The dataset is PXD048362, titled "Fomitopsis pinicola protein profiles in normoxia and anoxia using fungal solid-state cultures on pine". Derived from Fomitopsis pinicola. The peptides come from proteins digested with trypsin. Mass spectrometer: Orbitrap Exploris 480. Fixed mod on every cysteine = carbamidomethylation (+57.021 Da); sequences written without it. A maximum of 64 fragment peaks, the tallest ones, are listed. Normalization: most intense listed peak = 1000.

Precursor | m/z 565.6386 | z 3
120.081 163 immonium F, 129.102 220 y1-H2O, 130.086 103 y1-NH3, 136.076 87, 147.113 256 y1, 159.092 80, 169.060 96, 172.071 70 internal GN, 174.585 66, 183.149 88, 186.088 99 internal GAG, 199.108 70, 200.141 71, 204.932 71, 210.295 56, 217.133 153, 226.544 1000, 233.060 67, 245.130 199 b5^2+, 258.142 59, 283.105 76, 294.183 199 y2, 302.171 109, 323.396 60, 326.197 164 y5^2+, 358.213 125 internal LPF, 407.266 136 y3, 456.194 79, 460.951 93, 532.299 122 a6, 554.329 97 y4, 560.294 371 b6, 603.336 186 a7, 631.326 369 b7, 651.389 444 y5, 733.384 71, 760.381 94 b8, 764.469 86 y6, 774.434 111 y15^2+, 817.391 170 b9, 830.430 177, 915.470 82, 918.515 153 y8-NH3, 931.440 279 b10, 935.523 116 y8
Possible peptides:
- FRGAGAAEGNLPFLFK	0.99
PTMs: none; Monoisotopic mass: 1693.8940 Da; Error: -0.0 ppm; Explained intensity: 62%; Residues whose order the peaks leave open: R2-G5